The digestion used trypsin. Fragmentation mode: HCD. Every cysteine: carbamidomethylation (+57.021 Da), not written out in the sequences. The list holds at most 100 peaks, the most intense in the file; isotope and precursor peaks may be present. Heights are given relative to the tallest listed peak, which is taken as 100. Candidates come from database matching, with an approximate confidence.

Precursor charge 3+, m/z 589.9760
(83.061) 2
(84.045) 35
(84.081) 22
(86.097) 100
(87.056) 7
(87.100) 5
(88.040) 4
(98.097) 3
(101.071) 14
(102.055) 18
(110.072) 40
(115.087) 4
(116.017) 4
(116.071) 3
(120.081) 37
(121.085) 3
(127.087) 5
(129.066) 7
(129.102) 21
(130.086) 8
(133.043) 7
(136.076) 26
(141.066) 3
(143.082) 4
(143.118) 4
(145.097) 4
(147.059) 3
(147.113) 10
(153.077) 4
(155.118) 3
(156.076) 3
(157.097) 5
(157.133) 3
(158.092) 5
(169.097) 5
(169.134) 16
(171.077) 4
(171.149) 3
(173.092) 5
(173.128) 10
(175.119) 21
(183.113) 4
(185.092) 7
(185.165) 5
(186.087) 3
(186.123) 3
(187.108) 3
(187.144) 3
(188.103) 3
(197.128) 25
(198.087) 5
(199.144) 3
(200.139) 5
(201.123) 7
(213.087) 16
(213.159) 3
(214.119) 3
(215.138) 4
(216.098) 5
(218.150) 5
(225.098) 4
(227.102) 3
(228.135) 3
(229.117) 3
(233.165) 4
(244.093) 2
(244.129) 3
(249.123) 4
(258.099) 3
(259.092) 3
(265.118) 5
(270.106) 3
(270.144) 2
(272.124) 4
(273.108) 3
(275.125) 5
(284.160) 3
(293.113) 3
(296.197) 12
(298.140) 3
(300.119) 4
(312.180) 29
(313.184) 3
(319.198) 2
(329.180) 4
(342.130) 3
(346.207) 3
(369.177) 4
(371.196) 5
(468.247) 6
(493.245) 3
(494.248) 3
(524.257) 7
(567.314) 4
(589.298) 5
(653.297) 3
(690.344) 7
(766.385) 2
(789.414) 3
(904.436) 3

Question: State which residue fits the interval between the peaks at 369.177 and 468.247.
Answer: Here the gap is 99.070, a match for valine (V) with its residue mass of 99.068.

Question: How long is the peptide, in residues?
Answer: 17 amino acid residues.

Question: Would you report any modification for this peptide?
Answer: None.

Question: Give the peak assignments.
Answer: 84.045 is E-H2O immonium, 84.081 is K-NH3 immonium, 86.097 is L/I immonium, 87.056 is N immonium, 87.100 is L/I immonium 13C, 88.040 is D immonium, 101.071 is Q immonium, 102.055 is E immonium, 129.102 is a2, 130.086 is y1-NH3, 147.113 is y1, 157.097 is b2, 200.139 is y2-H2O, 201.123 is y2-NH3, 218.150 is y2, 244.129 is a3, 270.106 is int GDP, 272.124 is b3, 296.197 is int PVV, 300.119 is int SPD, 329.180 is y3-NH3, 346.207 is y3, 369.177 is b4, 468.247 is b5, 567.314 is b6, 690.344 is y6, 789.414 is y7, 904.436 is y8

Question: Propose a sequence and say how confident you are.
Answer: VGDPVVISPDVTNEQAK
ID confidence: 99%
Close rivals: n/a

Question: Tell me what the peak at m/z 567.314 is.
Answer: The peak at m/z 567.314 is the ion b6, which here means the first 6 residues (VGDPVV), charge 1+.

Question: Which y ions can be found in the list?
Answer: y1, y2, y3, y6, y7 and y8.

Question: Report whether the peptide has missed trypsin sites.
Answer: There are none.